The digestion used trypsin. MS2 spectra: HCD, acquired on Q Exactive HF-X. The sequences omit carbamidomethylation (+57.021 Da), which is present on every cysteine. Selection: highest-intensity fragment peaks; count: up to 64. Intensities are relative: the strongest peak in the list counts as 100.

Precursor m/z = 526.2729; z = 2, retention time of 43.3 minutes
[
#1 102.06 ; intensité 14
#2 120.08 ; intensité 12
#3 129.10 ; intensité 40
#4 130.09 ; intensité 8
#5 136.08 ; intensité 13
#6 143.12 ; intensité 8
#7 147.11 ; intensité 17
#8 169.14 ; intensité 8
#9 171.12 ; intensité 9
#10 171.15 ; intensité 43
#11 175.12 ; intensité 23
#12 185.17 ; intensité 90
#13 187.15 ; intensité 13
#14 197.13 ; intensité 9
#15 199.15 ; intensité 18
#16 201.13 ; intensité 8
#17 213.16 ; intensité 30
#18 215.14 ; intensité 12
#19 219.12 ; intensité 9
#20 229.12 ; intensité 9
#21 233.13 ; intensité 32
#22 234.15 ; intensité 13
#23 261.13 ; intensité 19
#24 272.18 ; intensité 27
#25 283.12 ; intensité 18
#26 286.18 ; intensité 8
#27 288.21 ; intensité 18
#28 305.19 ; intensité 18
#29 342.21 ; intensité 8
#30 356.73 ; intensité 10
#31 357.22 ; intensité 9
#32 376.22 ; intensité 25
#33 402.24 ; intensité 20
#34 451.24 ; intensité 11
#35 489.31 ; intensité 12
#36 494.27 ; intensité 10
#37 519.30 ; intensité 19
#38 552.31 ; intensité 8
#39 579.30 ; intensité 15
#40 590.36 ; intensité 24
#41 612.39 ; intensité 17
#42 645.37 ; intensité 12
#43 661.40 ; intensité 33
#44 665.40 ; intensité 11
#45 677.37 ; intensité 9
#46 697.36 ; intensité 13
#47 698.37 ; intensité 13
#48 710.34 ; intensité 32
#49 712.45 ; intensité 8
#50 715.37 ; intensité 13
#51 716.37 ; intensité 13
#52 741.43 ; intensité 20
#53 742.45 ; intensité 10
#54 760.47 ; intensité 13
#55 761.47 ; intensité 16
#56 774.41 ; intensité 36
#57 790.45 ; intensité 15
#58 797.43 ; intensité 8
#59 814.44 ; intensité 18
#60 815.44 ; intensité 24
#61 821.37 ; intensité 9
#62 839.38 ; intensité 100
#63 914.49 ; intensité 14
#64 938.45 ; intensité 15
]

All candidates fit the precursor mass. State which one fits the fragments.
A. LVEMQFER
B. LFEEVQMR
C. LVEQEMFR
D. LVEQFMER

Final answer: A, LVEMQFER. Looking at matched b and y ions, we get 8 for A, 2 for B, 6 for C and 6 for D.

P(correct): 99%
Peaks accounted for: [(175.12, "y1+"), (451.24, "y3+"), (579.30, "y4+"), (710.34, "y5+"), (839.38, "y6+"), (938.45, "y7+"), (213.16, "b2+"), (342.21, "b3+"), (821.37, "y6-H2O+"), (185.17, "a2+"), (102.06, "imm. E"), (120.08, "imm. F")]
Apparently also in the isolation window: KLEQESVVATLAASK/3 at m/z 525.31, with y1+ 147.11, y3+ 305.19, y4+ 376.22, y5+ 489.31, y6+ 590.36, y7+ 661.40, b6+ 715.37, y8+ 760.47, b7+ 814.44